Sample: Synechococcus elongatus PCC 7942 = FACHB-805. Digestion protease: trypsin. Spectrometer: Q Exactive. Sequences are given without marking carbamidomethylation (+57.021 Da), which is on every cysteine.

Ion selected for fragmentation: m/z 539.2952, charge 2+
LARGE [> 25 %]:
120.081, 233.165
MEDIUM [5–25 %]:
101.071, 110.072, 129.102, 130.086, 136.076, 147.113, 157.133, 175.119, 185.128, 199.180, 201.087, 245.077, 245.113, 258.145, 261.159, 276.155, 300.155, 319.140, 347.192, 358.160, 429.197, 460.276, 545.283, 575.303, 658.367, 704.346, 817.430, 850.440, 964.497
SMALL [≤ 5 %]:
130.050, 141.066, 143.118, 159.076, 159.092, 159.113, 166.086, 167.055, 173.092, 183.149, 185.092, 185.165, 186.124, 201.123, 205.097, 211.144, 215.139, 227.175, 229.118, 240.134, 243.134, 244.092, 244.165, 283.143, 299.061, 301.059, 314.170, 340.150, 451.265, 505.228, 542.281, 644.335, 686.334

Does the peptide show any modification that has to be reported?
No, none to report.

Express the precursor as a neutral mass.
Applying (m/z − 1.00728) × 2 yields 1076.576 Da.

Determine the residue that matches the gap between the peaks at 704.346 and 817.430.
Gap of 113.084 observed, consistent with residue mass 113.084 for leucine or isoleucine (L/I).

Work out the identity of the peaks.
y1 at 147.113, y2 at 276.155, y3 at 347.192, y4 at 460.276, y5 at 575.303, y6 at 704.346, y7 at 817.430, y8 at 964.497, b2 at 261.159, y1-H2O at 129.102, y1-NH3 at 130.086, y2-H2O at 258.145, y6-H2O at 686.334, a2 at 233.165, internal LA-CO at 157.133, internal AE-CO at 173.092, internal LA at 185.128, internal AE at 201.087, internal DL-CO at 201.123, internal IE-CO at 215.139, internal DL at 229.118, internal IE at 243.134, internal ED at 245.077, internal DLA at 300.155, internal LAE at 314.170, internal IED-H2O at 340.150, internal IED at 358.160, internal EDLA at 429.197, internal FIED at 505.228, F immonium at 120.081

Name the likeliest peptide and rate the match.
IFIEDLAEK - 99%

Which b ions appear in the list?
b2.

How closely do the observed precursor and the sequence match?
The theoretical value, m/z 539.2950, yields a relative error of +0.4 ppm.

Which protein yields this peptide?
magnesium chelatase (Synpcc7942_2137, Q31LA2), residues 111 to 119; the same sequence is also encoded elsewhere (other genes: 1).